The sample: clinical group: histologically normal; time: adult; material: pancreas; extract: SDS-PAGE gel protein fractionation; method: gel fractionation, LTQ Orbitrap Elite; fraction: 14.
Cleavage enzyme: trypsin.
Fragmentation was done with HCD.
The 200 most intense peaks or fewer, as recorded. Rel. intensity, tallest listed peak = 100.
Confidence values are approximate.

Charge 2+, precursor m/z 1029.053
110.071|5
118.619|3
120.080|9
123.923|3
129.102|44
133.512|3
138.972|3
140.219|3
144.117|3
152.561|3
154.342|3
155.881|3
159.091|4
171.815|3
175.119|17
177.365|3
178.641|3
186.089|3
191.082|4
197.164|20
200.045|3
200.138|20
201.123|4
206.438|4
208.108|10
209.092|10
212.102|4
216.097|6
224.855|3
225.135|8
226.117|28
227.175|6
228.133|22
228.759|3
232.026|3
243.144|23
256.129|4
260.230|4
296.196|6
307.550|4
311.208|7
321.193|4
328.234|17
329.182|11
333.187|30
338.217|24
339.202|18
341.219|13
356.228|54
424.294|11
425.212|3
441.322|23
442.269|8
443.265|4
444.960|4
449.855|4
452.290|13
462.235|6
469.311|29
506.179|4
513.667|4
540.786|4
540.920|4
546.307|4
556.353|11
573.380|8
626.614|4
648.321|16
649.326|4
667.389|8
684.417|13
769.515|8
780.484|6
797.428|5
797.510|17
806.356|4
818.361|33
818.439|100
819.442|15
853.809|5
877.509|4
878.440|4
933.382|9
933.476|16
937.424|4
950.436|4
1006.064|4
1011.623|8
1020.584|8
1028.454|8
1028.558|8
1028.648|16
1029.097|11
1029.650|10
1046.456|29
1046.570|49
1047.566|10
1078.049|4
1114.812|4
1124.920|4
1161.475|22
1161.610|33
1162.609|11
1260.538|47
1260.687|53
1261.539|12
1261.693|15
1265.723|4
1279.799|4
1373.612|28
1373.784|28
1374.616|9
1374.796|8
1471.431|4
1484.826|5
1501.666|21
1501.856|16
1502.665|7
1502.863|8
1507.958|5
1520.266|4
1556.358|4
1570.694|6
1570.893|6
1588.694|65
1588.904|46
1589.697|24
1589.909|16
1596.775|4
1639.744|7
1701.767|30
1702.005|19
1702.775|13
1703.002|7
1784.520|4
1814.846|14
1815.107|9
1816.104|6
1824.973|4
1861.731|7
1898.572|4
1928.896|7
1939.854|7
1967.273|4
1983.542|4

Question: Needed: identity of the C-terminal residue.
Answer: Residue: arginine (R).

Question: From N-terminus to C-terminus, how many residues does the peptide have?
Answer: The peptide has 18 residues.

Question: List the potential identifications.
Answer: KNILSQIVDIDGIWEGTR
Match confidence: secure

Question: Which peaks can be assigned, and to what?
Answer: Imm-W 159.09 | y1 175.12 | b2-H2O 225.14 | b2-NH3 226.12 | b2 243.14 | a3 328.23 | int. LSQ 329.18 | y3 333.19 | b3-H2O 338.22 | b3-NH3 339.20 | int. NIL 341.22 | b3 356.23 | int. ILSQ 442.27 | b4-NH3 452.29 | y4 462.24 | b4 469.31 | b5 556.35 | y5 648.32 | y5 iso1 649.33 | b6-NH3 667.39 | b6 684.42 | b17-NH3++ 933.48

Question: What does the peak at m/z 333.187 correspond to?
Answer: That's y3 at m/z 333.187, in other words the last 3 residues (GTR), charge 1+.